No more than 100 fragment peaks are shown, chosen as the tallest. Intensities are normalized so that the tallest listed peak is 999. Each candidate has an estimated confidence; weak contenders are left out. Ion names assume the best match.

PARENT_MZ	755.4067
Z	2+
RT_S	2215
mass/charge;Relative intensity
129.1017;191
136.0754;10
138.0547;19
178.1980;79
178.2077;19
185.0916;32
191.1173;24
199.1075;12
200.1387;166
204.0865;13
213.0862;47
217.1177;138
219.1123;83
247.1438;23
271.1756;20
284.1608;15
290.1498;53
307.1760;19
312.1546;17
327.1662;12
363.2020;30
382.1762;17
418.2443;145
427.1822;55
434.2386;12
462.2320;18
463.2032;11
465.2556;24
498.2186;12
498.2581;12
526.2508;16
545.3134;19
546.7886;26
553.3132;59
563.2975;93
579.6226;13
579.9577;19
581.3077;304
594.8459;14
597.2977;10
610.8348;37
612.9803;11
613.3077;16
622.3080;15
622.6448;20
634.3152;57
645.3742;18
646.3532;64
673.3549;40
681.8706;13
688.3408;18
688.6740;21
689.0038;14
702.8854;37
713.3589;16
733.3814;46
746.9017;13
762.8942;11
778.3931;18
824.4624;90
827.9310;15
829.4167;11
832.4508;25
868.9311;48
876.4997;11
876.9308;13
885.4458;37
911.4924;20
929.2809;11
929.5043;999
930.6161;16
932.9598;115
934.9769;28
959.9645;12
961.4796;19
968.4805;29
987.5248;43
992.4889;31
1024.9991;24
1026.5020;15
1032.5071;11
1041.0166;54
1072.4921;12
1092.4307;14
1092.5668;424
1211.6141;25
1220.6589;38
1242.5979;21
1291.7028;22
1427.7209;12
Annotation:
ion	m/z
y(9)	929.50
y(10)	1092.57
b(5)	581.31
int AK	200.14
b(4)	418.24
b(5)-H2O	563.30
b(2)	219.11
y(12)++	646.35
a(5)	553.31
y(6)	634.32
b(3)	290.15
y(7)	733.38
y(13)-NH3++	673.35
y(11)	1220.66
y(11)++	610.83
b(13)++	702.89
int AKY	363.20
y(10)++	546.79
y(8)	832.45
a(2)	191.12
y(9)++	465.26
y(12)	1291.70
y(9)-H2O	911.49
int AAK	271.18
b(10)++	545.31
b(12)++	645.37
b(11)++	594.85
y(13)++	681.87
int AAKY	434.24
b(8)	876.50
immonium Y	136.08
Best candidate: FAAKYPVVGRVTDS
Conf.: 99%
Mods: none | Chemical formula: C69H108N18O20 | Theoretical neutral mass: 1508.7987 Da | Error: +0.1 ppm | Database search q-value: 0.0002 | Taxon: Physcomitrium patens | Neutral mass: 1508.799 Da | Order not shown by the fragments: G9-R10

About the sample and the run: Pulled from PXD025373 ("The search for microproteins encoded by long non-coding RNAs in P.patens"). The specimen is from Physcomitrium patens. Note that the peptides were measured with no protease digestion. The peptide ions were fragmented by HCD; the mass spectrometer was Q Exactive HF.